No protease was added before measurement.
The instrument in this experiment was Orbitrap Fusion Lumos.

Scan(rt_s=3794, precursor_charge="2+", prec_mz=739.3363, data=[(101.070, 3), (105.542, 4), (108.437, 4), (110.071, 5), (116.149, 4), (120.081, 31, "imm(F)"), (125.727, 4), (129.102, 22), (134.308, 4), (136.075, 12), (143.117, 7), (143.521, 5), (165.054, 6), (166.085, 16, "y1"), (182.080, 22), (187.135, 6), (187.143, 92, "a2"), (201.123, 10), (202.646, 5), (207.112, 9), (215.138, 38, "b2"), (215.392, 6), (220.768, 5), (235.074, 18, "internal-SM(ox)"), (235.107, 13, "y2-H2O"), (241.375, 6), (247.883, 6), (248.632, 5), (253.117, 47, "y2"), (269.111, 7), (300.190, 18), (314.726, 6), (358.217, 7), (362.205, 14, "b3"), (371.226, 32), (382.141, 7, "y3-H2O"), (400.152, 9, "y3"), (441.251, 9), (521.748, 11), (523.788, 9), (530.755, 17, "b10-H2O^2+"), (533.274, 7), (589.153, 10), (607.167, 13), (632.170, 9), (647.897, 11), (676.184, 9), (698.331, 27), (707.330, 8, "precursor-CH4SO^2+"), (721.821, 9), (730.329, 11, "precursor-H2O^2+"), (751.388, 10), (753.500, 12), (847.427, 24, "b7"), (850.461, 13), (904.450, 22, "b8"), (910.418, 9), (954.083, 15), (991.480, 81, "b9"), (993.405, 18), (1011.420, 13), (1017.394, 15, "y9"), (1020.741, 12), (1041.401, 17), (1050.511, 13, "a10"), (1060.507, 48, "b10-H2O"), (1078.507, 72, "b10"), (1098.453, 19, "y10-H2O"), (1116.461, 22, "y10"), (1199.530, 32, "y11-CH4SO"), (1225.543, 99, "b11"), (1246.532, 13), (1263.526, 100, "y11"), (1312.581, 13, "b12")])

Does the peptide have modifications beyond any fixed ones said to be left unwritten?
Yep: oxidation on M11.

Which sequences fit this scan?
TLFVRDDGSSM(ox)SF
Estimated confidence: 0.99

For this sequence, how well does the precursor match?
Referenced to the computed m/z of 739.3350, the error is +1.7 ppm.

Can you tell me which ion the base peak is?
The annotation at m/z 1263.526 is y11, which stands for the last 11 residues (FVRDDGSSMSF), charge 1+.

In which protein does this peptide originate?
Telomeric repeat-binding factor 2-interacting protein 1 (TERF2IP, Q9NYB0, Homo sapiens), residues 19 to 31.